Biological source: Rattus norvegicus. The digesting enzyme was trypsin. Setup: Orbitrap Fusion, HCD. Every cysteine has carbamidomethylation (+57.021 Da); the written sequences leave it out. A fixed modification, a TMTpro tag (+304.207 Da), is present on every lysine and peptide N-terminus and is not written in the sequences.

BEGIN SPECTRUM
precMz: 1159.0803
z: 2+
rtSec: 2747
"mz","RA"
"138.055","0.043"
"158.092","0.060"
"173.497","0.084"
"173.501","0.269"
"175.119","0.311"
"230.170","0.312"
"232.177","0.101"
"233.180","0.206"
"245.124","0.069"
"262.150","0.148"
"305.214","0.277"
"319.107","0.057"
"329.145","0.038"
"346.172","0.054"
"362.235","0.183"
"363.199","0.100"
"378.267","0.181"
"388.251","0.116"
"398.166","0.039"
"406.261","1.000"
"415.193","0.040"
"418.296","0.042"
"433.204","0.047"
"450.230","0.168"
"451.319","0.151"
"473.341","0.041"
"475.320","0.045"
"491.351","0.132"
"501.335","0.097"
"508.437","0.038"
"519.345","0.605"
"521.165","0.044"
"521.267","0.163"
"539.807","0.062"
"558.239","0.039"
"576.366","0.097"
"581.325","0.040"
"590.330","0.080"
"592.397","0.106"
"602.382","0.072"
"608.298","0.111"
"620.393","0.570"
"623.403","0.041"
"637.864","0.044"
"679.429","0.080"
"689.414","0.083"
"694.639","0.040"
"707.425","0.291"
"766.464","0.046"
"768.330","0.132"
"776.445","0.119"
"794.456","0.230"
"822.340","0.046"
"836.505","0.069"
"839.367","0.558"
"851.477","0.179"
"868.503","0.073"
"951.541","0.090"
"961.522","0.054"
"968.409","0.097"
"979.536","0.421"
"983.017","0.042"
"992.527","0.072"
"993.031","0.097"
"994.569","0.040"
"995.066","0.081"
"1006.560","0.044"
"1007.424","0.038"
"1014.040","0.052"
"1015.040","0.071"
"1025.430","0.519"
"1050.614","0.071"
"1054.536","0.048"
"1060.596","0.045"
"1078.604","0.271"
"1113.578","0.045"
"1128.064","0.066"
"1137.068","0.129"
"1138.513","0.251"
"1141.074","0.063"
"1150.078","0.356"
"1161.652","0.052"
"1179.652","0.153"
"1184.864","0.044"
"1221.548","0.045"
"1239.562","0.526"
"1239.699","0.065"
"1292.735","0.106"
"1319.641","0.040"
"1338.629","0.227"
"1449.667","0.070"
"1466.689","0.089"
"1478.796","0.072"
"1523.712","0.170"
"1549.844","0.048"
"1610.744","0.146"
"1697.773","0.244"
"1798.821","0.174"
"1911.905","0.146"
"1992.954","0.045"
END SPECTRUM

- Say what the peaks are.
  175.119 (y1) | 262.150 (y2) | 363.199 (y3) | 450.230 (y4) | 521.267 (y5) | 608.298 (y6) | 768.330 (y7) | 839.367 (y8) | 968.409 (y9) | 1025.430 (y10) | 1138.513 (y11) | 1239.562 (y12) | 1338.629 (y13) | 1466.689 (y14) | 1523.712 (y15) | 1610.744 (y16) | 1697.773 (y17) | 1798.821 (y18) | 1911.905 (y19) | 406.261 (b1) | 519.345 (b2) | 620.393 (b3) | 707.425 (b4) | 794.456 (b5) | 851.477 (b6) | 979.536 (b7) | 1078.604 (b8) | 1179.652 (b9) | 1292.735 (b10) | 1478.796 (b12) | 1549.844 (b13) | 158.092 (y1-NH3) | 245.124 (y2-NH3) | 346.172 (y3-NH3) | 433.204 (y4-NH3) | 822.340 (y8-NH3) | 1007.424 (y10-H2O) | 1221.548 (y12-H2O) | 1449.667 (y14-NH3) | 501.335 (b2-H2O) | 602.382 (b3-H2O) | 689.414 (b4-H2O) | 776.445 (b5-H2O) | 961.522 (b7-H2O) | 1060.596 (b8-H2O) | 1161.652 (b9-H2O) | 378.267 (a1) | 491.351 (a2) | 592.397 (a3) | 679.429 (a4) | 766.464 (a5) | 951.541 (a7) | 1050.614 (a8) | 1150.078 (p-H2O++) | 319.107 (int. ACS) | 305.214 (tag ion)

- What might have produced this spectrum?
  TLTSSGQVTLGEACSASTSR, almost certain